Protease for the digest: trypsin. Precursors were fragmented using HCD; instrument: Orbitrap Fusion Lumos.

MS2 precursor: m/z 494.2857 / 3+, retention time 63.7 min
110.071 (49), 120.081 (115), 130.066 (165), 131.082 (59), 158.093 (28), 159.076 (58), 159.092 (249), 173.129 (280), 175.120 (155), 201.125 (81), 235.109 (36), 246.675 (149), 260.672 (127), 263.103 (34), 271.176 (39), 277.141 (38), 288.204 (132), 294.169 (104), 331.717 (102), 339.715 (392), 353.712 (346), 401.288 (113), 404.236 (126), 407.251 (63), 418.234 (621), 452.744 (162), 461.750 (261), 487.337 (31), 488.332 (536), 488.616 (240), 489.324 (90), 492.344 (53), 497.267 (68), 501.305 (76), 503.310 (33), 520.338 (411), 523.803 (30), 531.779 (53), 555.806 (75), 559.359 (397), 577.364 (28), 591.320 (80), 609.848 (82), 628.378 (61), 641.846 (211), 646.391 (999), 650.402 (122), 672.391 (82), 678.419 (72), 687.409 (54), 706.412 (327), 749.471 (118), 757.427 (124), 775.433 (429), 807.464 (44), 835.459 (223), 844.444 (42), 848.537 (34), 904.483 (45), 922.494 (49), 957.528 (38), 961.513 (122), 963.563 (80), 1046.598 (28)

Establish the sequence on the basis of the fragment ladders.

A neutral mass of 1479.835 Da follows from the precursor at m/z 494.2857 with charge 3+.

y series | from C-terminus | start H2O + H+ (19.018):
y1 175.120: +156.102 = R
y2 288.204: +113.084 = L/I
y3 401.288: +113.084 = L/I
y5 559.359: +158.071 = possibly A + S, or G + T (order not shown)
y6 646.391: +87.032 = S
y7 775.433: +129.042 = E
y8 961.513: +186.080 = W
From the last y ion up to MH+: 519.33 = a gap that this step does not resolve

b series read N-terminus first; origin at a proton (1.007):
b2 294.169: +293.162 = possibly H + R (order not shown)
b3 407.251: +113.082 = L/I
b4 520.338: +113.087 = L/I
b5 706.412: +186.074 = W
b6 835.459: +129.047 = E
b7 922.494: +87.035 = S

Partial sequence: [gap 293.162]LLWES[gap 158.071]LLR. L is written for L/I.

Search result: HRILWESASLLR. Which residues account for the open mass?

Gap 293.162 -> HR (293.160)
Gap 158.071 -> AS (158.069)
Its calculated mass is 1479.831 Da, and the precursor gives 1479.835.

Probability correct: 99%
Peak annotations:
- 110.07: H immonium
- 131.08: SA-28 internal
- 158.09: y1-17
- 159.08: SA internal
- 159.09: W immonium
- 175.12: y1
- 260.67: b4^2
- 271.18: y2-17
- 277.14: b2-17
- 288.20: y2
- 294.17: b2
- 353.71: b5^2
- 401.29: y3
- 407.25: b3
- 418.23: b6^2
- 452.74: b7-18^2
- 461.75: b7^2
- 492.34: a4
- 497.27: b8^2
- 503.31: b4-17
- 520.34: b4
- 531.78: b9-18^2
- 559.36: y5
- 628.38: y6-18
- 646.39: y6
- 672.39: y11^2
- 678.42: a5
- 706.41: b5
- 757.43: y7-18
- 775.43: y7
- 807.46: a6
- 835.46: b6
- 904.48: b7-18
- 922.49: b7
- 961.51: y8
Probably co-isolated: TVTAM[Oxidation]DVVYALKR (3+, m/z 494.94): b2 201.13, y4 487.34, y5 650.40, y6 749.47, y7 848.54, y8 963.56